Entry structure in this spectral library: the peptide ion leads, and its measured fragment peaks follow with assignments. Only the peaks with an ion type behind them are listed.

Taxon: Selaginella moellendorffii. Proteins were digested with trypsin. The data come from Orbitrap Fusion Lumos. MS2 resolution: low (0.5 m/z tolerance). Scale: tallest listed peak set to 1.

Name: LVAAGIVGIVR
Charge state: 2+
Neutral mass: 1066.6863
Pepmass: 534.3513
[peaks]
213.2(0.08)(b2)  284.3(0.18)(b3)  355.2(0.20)(b4)
412.4(0.08)(b5)  444.4(0.31)(y4)  445.3(0.07)(y4 13C)
525.1(1.00)(precursor-H2O++)  543.5(0.23)(y5)  624.5(0.31)(b7)
625.5(0.09)(b7 13C)  656.6(0.10)(y6)  681.6(0.08)(b8)
713.6(0.36)(y7)  714.7(0.13)(y7 13C)  784.7(0.36)(y8)
785.7(0.11)(y8 13C)  794.7(0.10)(b9)  855.7(0.69)(y9)
856.7(0.27)(y9 13C)  893.8(0.07)(b10)
P(correct): 99%

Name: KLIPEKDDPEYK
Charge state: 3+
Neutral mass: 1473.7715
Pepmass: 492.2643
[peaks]
225.2(0.10)(b2-NH3)  310.3(0.47)(y2)  337.5(0.09)(b3-H2O)
338.3(0.15)(b3-NH3)  355.4(0.21)(b3 or b6++)  448.1(0.10)(y7++)
470.4(0.62)(b8++)  536.5(0.95)(y4)  537.4(0.23)(y4 13C)
561.1(1.00)(y9++)  581.6(0.09)(b5)  583.6(0.59)(b10++)
617.6(0.70)(y10++)  651.5(0.09)(y5)  665.3(0.11)(b11++ or y11-H2O++)
674.2(0.94)(y11++)  766.5(0.18)(y6)
P(correct): 99%